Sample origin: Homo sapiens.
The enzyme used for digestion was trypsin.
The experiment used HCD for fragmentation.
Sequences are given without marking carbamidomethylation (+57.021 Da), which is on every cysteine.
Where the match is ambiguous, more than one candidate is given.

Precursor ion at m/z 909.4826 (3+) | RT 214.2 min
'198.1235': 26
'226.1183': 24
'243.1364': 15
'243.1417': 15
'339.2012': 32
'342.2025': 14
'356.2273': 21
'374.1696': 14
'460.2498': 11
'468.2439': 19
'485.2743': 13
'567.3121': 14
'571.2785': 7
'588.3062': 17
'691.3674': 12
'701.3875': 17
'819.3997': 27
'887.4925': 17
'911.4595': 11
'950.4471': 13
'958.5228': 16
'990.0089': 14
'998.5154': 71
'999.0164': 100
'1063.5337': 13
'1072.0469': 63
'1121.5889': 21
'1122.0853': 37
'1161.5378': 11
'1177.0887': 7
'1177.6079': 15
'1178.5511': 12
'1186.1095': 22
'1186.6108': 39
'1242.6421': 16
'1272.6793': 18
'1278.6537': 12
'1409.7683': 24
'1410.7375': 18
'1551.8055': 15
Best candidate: (+43.01)-KALEVFPEFAAAHSNLASVLQQQGK
Posterior probability: 0.99
Modifications: carbamylation on the N-terminus
Theoretical neutral mass: 2725.4188 Da
Share of listed intensity explained: 86%
From protein: UDP-N-acetylglucosamine--peptide N-acetylglucosaminyltransferase 110 kDa subunit (OGT, O15294)
Residues: 352-376
Measured neutral mass: 2725.426 Da
Order not shown by the fragments: K1-A2, P7-A10, S14-L16, S18-V19, Q22-K25
Fragment assignments: 226.1183 b2-NH3+, 243.1417 b2+, 339.2012 b3-NH3+, 342.2025 internal LEV, 356.2273 b3+, 374.1696 internal FPE, 460.2498 y4+, 468.2439 b4-NH3+, 485.2743 b4+, 567.3121 b5-NH3+, 571.2785 y5-NH3+, 588.3062 y5+, 701.3875 y6+, 819.3997 b15-H2O++, 887.4925 y8+, 911.4595 b17-H2O++, 958.5228 y9+, 990.0089 y19-NH3++, 998.5154 y19++, 999.0164 y19++ isotope, 1063.5337 y20-NH3++, 1072.0469 y20++, 1121.5889 y21++, 1122.0853 y21++ isotope, 1177.0887 y22-H2O++, 1177.6079 y22-NH3++, 1186.1095 y22++, 1186.6108 y22++ isotope, 1242.6421 y23++, 1272.6793 y12+, 1409.7683 y13+, 1551.8055 y15+